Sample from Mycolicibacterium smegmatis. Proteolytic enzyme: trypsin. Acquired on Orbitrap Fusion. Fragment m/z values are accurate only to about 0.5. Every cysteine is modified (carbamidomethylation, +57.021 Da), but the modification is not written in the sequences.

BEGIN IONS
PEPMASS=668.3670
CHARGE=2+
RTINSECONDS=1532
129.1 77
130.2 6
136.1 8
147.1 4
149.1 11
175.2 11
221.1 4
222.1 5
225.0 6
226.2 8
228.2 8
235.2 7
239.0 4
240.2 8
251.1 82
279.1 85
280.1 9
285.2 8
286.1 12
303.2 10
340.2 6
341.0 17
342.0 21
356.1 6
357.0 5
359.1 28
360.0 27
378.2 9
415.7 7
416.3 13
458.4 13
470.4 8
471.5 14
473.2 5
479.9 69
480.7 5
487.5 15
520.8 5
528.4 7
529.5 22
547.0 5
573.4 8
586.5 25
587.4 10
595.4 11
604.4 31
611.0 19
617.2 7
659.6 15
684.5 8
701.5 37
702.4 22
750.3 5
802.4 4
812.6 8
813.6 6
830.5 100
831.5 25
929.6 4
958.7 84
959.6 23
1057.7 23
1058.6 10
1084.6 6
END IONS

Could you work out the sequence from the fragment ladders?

Since the precursor at m/z 668.3670 has charge 2+, its neutral mass is 1334.719 Da.

y series, C-terminal residue first, counted from water plus a proton (19.018):
y1 147.1: +128.1 = K/Q
y2 303.2: +156.1 = R
y3 416.3: +113.1 = L/I
y4 487.5: +71.2 = A
y5 586.5: +99.0 = V
y6 701.5: +115.0 = D
y7 830.5: +129.0 = E
y8 958.7: +128.2 = K/Q
y9 1057.7: +99.0 = V
Difference between MH+ and the last y ion: 278.0 = a gap (could be D + Y, or F + M, or M + M(+15.99), in either order)

b series, read from the N-terminus, starting from a proton (1.007):
b2 279.1: +278.1 = a gap (could be D + Y, or F + M, or M + M(+15.99), in either order)
b3 378.2: +99.1 = V
b(n) 750.3: +372.1 = a gap consistent with W + W

From these steps alone: (278.1 Da)V(K/Q)EDVALR(K/Q). L stands for leucine or isoleucine, which have the same mass.

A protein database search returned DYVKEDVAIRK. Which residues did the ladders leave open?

- DY: calculated 278.090, observed 278.1
Total: 1334.719 Da calculated, 1334.719 Da from the precursor.

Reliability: secure
Fragment ions: 147.1: y(1) +K; 303.2: y(2) +R; 416.3: y(3) +I; 487.5: y(4) +A; 586.5: y(5) +V; 701.5: y(6) +D; 830.5: y(7) +E; 415.7: y(7)(2+); 958.7: y(8) +K; 479.9: y(8)(2+); 1057.7: y(9) +V; 529.5: y(9)(2+); 611.0: y(10)(2+) +Y; 279.1: b(2) +DY; 378.2: b(3) +V; 750.3: b(6) +KED; 595.4: b(10)(2+); 129.1: y(1)-H2O; 285.2: y(2)-H2O; 286.1: y(2)-NH3; 470.4: y(4)-NH3; 684.5: y(6)-NH3; 812.6: y(7)-H2O; 251.1: a(2); 659.6: p-H2O(2+); 136.1: immonium Y; 587.4: y(5) 13C; 959.6: y(8) 13C; 1058.6: y(9) 13C